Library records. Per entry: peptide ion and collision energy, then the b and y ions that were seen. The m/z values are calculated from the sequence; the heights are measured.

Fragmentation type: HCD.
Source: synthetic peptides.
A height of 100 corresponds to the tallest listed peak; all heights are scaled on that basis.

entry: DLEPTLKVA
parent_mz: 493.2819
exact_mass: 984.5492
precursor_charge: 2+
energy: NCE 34
x: [189.123,229.118,266.179,314.705,317.218,358.161,379.226,430.302,455.214,531.350,556.261,628.403,669.345,757.445,896.509]
intensity: [7.4,100.0,1.4,29.7,28.3,15.8,0.3,10.4,0.5,8.9,0.8,62.7,2.1,6.2,1.1]
label: ["y_2","b_2","y_5(2+)","y_6(2+)","y_3","b_3","y_7(2+)","y_4","b_4","y_5","b_5","y_6","b_6","y_7","b_8"]

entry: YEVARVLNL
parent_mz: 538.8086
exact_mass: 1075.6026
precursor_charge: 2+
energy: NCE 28
x: [132.102,246.145,293.113,310.164,359.229,359.698,392.182,392.756,416.240,457.277,458.297,463.219,473.261,614.398,619.320,685.436,718.388,784.504,831.472,913.547,945.515]
intensity: [6.1,15.4,58.2,0.5,2.1,2.0,5.4,0.9,2.1,0.3,0.7,0.9,4.8,7.2,5.7,35.5,8.6,100.0,29.1,19.7,13.6]
label: ["y_1","y_2","b_2","b_5(2+)","y_3","b_6(2+)","b_3","y_7(2+)","b_7(2+)","y_8(2+)","y_4","b_4","b_8(2+)","y_5","b_5","y_6","b_6","y_7","b_7","y_8","b_8"]

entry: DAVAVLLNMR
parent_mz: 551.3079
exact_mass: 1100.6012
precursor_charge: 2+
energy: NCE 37
x: [175.119,187.071,286.140,357.177,420.202,533.286,646.370,745.439,816.476]
intensity: [100.0,49.3,54.1,35.4,18.1,34.8,70.6,48.9,99.2]
label: ["y_1","b_2","b_3","b_4","y_3","y_4","y_5","y_6","y_7"]

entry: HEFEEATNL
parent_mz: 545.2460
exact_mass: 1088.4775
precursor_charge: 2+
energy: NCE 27
x: [132.102,246.145,267.109,272.114,336.635,347.193,372.153,414.177,418.230,422.677,479.699,543.220,547.272,672.262,743.299,844.347,958.390]
intensity: [20.7,42.7,17.3,0.5,7.6,8.6,13.6,23.1,1.4,16.5,2.8,27.7,0.4,69.3,100.0,45.2,28.3]
label: ["y_1","y_2","b_2","b_4(2+)","b_5(2+)","y_3","b_6(2+)","b_3","y_4","b_7(2+)","b_8(2+)","b_4","y_5","b_5","b_6","b_7","b_8"]

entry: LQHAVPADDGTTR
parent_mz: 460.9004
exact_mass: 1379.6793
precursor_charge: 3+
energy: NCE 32
x: [175.119,189.111,190.108,225.627,242.150,275.161,276.167,323.687,359.206,377.214,379.209,416.693,434.236,450.246,474.233,549.263,549.314,664.290,735.327,832.380]
intensity: [12.8,0.5,0.4,1.2,3.9,4.2,15.2,17.3,3.7,15.4,33.1,44.9,100.0,56.8,2.3,33.9,40.1,66.5,35.0,15.1]
label: ["y_1","y_3(2+)","b_3(2+)","b_4(2+)","b_2","b_5(2+)","y_2","b_6(2+)","b_7(2+)","y_3","b_3","y_8(2+)","y_4","b_4","b_9(2+)","y_5","b_5","y_6","y_7","y_8"]